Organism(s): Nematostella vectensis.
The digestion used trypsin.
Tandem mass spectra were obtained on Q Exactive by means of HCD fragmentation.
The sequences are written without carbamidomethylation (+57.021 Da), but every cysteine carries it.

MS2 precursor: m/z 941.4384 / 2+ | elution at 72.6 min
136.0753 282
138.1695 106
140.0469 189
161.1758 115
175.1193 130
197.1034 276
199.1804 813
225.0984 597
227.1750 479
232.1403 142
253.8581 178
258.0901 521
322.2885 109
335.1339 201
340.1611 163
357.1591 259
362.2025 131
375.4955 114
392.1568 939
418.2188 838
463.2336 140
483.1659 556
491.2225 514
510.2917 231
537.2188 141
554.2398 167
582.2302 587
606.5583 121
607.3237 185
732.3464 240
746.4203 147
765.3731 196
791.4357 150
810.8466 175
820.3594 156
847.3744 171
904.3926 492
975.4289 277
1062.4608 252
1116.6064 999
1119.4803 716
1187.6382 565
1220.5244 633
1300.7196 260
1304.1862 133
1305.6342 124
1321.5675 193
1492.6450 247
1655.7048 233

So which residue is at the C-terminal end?
The residue is arginine (R).

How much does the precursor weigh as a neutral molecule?
1880.862 Da, found by subtracting 1.00728 from the m/z and multiplying the difference by 2.

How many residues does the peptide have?
18 residues.

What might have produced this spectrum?
1) IIYGNTTGSAGDQADWGR: high

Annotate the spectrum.
136.0753 = imm Y | 175.1193 = y1 | 199.1804 = a2 | 227.1750 = b2 | 232.1403 = y2 | 335.1339 = YGN internal | 418.2188 = y3 | 732.3464 = y6 | 847.3744 = y7 | 904.3926 = y8 | 975.4289 = y9 | 1062.4608 = y10 | 1119.4803 = y11 | 1220.5244 = y12 | 1321.5675 = y13 | 1492.6450 = y15 | 1655.7048 = y16

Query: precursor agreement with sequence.
Calculated m/z 941.4399 implies an error of -1.6 ppm.